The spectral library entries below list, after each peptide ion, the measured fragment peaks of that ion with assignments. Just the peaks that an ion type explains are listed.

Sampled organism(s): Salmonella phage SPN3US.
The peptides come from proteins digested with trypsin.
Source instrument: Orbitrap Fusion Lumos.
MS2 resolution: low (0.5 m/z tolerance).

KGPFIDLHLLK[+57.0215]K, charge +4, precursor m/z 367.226
```text
110.14 = 68 "imm(H)"
120.17 = 100 "imm(F)"
129.17 = 43 "y(1)-H2O"
147.15 = 20 "y(1)"
169.13 = 29 "b(2)-NH3"
186.17 = 31 "b(2)"
223.20 = 19 "y(3)(2+)"
332.25 = 24 "y(2)"
348.34 = 71 "y(5)(2+)"
404.94 = 19 "y(6)(2+)"
430.30 = 49 "b(4)"
445.35 = 22 "y(3)"
462.43 = 42 "y(7)(2+)"
558.38 = 36 "y(4)"
695.52 = 17 "y(5)"
```
P(correct): 85%